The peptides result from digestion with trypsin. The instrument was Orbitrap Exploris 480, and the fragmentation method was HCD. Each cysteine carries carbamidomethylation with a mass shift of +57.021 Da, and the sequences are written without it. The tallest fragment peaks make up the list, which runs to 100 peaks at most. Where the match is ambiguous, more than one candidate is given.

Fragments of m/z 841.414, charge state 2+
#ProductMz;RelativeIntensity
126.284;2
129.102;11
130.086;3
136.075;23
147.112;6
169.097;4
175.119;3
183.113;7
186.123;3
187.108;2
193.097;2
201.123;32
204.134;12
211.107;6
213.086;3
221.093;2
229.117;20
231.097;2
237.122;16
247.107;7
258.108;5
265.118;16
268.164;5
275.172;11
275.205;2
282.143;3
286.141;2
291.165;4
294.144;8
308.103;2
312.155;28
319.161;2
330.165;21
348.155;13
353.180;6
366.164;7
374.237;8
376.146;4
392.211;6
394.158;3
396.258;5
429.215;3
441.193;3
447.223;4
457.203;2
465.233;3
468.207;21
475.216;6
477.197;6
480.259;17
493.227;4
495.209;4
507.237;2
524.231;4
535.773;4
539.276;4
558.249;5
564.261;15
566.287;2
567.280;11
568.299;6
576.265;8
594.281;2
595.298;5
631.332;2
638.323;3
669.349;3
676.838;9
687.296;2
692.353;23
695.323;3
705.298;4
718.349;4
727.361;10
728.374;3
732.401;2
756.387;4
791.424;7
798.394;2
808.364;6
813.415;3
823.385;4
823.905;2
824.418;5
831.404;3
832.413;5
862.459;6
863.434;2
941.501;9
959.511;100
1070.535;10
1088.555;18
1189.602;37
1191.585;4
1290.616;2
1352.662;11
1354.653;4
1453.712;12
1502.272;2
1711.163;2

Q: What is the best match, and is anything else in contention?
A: EVTYTEPAVKGDTSGK, firm

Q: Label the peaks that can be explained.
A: y1-H2O (129.102); y1-NH3 (130.086); imm Y (136.075); y1 (147.112); int(PA) (169.097); y2-H2O (186.123); y2-NH3 (187.108); a2 (201.123); y2 (204.134); b2-H2O (211.107); int(TE-H2O) (213.086); b2 (229.117); int(TE) (231.097); int(TY-CO) (237.122); int(TY-H2O) (247.107); int(TY) (265.118); int(PAV) (268.164); y3 (291.165); b3-H2O (312.155); b3 (330.165); int(TYT-H2O) (348.155); int(TYT) (366.164); int(YTE-H2O) (376.146); y4 (392.211); int(YTE) (394.158); int(PAVK) (396.258); a4 (465.233); b4-H2O (475.216); y10^2 (480.259); b4 (493.227); int(TYTE) (495.209); y5 (507.237); y11-H2O^2 (535.773); y6 (564.261); b5-H2O (576.265); y13^2 (676.838); y7 (692.353); y14-H2O^2 (718.349); y14^2 (727.361); y8 (791.424); precursor-H2O^2 (832.413); y9 (862.459); y10-H2O (941.501); y10 (959.511); y11-H2O (1070.535); y11 (1088.555); y12 (1189.602); b12 (1290.616); y13 (1352.662); y14 (1453.712)

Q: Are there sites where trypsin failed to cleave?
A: The number of missed sites is 1: after K10.

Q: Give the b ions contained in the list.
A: b2, b3, b4 and b12.